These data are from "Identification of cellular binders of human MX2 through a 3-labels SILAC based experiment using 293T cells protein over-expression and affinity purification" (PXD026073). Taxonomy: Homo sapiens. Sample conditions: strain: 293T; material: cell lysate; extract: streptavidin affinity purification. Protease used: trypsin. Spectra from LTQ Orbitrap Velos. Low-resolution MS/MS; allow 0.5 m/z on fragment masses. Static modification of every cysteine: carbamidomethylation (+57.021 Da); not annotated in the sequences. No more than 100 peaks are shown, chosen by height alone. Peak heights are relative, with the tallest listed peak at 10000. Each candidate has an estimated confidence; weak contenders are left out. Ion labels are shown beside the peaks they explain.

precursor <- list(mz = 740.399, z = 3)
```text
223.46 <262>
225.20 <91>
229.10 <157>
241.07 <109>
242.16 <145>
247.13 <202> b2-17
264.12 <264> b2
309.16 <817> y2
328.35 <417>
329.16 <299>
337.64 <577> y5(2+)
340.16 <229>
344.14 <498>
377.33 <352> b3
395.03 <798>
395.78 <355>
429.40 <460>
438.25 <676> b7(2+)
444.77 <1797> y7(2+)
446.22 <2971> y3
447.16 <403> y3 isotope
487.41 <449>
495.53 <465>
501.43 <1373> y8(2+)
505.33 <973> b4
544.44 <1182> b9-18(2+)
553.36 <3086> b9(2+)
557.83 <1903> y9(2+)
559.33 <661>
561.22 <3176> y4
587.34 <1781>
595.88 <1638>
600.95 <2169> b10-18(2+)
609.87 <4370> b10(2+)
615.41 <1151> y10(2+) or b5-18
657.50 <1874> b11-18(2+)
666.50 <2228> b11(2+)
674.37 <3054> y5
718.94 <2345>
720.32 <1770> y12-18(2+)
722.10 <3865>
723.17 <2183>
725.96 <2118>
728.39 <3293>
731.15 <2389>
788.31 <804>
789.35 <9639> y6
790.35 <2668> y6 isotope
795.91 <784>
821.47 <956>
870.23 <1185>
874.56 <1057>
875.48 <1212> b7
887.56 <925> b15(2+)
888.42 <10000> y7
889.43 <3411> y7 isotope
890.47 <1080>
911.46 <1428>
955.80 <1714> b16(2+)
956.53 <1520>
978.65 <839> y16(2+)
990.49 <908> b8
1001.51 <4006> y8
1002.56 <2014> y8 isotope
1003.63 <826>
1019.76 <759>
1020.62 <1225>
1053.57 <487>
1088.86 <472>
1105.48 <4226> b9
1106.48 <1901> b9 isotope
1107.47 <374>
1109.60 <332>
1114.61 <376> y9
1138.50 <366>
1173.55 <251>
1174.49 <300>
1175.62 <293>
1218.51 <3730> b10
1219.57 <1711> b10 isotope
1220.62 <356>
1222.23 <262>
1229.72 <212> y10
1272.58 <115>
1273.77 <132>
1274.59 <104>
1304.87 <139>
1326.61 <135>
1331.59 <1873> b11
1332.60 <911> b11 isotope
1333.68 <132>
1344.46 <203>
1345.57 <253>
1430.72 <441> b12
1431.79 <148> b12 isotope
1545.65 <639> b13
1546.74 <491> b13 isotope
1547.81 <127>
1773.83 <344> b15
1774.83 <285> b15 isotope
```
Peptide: TR(+6)LQQELDDLLVDLDHQR(+6)
Assignment confidence: high
Modified residues: a heavy SILAC label on R2 and a heavy SILAC label on R18; Elemental formula: C81[13C]12H155N29O33; Calculated mass: 2218.1745 Da; Cleavages seen: 13 of 17; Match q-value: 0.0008; From protein: Myosin-9 (MYH9, P35579); Protein positions: 1416-1433